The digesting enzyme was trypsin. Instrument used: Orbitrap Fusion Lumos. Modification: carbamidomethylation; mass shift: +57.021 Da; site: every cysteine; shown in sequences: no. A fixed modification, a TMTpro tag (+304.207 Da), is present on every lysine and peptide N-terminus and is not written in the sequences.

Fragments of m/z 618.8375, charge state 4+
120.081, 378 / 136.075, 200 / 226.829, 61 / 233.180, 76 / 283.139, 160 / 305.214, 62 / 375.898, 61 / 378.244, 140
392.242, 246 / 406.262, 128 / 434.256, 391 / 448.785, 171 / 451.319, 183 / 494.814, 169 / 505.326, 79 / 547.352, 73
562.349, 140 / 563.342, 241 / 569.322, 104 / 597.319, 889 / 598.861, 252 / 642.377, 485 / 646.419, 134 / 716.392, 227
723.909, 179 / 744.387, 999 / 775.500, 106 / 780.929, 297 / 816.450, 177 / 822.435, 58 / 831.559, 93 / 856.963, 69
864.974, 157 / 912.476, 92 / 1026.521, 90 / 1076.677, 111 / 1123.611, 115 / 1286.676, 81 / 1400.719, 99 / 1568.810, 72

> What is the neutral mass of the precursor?
The value is 2471.321 Da, the product of (m/z − 1.00728) and 4.

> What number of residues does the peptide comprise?
Number of residues: 16.

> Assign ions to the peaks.
451.319 y1 +K, 775.500 y4 +PNI, 494.814 y6^2 +GR, 563.342 y7^2 +H, 375.898 y7^3, 598.861 y8^2 +A, 642.377 y9^2 +S, 723.909 y10^2 +Y, 780.929 y11^2 +N, 816.450 y12^2 +A, 864.974 y13^2 +P, 434.256 b1 +E, 597.319 b2 +Y, 744.387 b3 +F, 912.476 b5 +PA, 1026.521 b6 +N, 406.262 a1, 569.322 a2, 716.392 a3, 283.139 int(PAN), 120.081 imm(F), 136.075 imm(Y), 305.214 cleaved tag

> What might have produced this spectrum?
  EYFPANYSAHGRPNIK	99%

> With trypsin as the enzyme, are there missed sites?
There are none.